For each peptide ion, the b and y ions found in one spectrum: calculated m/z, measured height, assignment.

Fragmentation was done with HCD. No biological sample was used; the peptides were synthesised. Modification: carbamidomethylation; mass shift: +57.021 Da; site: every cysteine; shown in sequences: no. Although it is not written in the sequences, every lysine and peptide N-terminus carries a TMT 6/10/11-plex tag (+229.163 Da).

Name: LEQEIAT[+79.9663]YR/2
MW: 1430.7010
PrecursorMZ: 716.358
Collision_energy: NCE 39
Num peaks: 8
175.119 999 y1
338.182 519 y2
343.254 470 b1
472.297 410 b2
600.355 320 b3
729.398 959 b4
842.482 330 b5
913.519 140 b6

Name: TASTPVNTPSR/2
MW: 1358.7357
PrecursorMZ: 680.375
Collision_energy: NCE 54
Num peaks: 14
175.119 915 y1
262.151 84 y2
331.218 768 b1
359.204 494 y3
402.255 673 b2
460.251 116 y4
489.287 946 b3
574.294 63 y5
590.335 999 b4
673.363 32 y6
770.416 147 y7
786.456 105 b6
900.499 32 b7
1029.532 21 y10

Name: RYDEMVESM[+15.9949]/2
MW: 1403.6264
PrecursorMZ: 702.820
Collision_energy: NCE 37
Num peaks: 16
166.053 569 y1
253.085 440 y2
382.128 20 y3
386.271 120 b1
397.206 979 b4^2
462.726 879 b5^2
512.260 679 b6^2
549.335 50 b2
576.781 999 b7^2
620.297 250 b8^2
664.362 519 b3
793.404 500 b4
924.445 589 b5
1023.513 240 b6
1152.556 280 b7
1239.588 30 b8

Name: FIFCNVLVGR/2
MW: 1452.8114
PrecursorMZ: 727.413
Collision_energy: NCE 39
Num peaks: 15
175.119 969 y1
232.140 230 y2
331.209 160 y3
377.239 999 b1
444.293 210 y4
490.323 549 b2
637.391 430 b3
657.404 140 y6
797.422 330 b4
817.435 310 y7
911.465 609 b5
964.503 679 y8
1010.533 460 b6
1077.587 599 y9
1123.617 190 b7

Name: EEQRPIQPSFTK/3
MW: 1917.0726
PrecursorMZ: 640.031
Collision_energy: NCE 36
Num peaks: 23
359.213 200 b1
376.276 340 y1
386.711 320 b4^2
404.742 120 y5^2
435.238 40 b5^2
477.323 320 y2
488.255 440 b2
491.780 60 b6^2
555.809 300 b7^2
616.314 140 b3
624.392 240 y3
647.851 100 b9^2
651.890 60 y9^2
711.424 300 y4
715.919 420 y10^2
721.385 100 b10^2
772.415 140 b4
780.441 240 y11^2
808.477 999 y5
936.535 100 y6
982.552 60 b6
1110.610 160 b7
1146.672 260 y8

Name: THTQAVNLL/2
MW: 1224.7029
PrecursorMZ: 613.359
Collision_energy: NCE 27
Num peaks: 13
245.186 50 y2
349.195 80 b4^2
359.229 40 y3
384.714 310 b5^2
434.248 260 b6^2
468.277 30 b2
491.269 999 b7^2
547.811 460 b8^2
569.324 20 b3
697.383 30 b4
768.420 50 b5
867.489 80 b6
981.531 30 b7

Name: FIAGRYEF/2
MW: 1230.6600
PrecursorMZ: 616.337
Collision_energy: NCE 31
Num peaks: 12
166.086 226 y1
295.129 54 y2
377.239 494 b1
387.745 623 b5^2
469.276 118 b6^2
490.323 387 b2
533.798 999 b7^2
561.360 387 b3
618.381 236 b4
671.315 129 y5
742.352 526 y6
855.436 763 y7

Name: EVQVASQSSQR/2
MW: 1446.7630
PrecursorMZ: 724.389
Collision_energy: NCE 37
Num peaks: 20
175.119 579 y1
303.178 100 y2
359.213 999 b1
390.210 70 y3
458.281 460 b2
477.242 120 y4
586.340 989 b3
605.300 90 y5
685.408 719 b4
692.332 569 y6
756.445 639 b5
763.369 559 y7
843.477 330 b6
862.438 460 y8
971.536 270 b7
990.496 629 y9
1058.568 170 b8
1089.565 859 y10
1145.600 90 b9
1273.659 270 b10

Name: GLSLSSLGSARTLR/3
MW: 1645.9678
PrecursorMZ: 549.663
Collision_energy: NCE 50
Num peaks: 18
175.119 579 y1
287.192 350 b1
288.203 100 y2
308.698 10 y5^2
380.725 10 y7^2
389.251 110 y3
400.276 490 b2
480.783 10 y9^2
487.308 999 b3
524.299 20 y10^2
600.392 280 b4
624.357 10 y12^2
687.424 220 b5
760.442 30 y7
774.456 80 b6
960.559 20 y9
1047.591 20 y10
1102.631 10 b10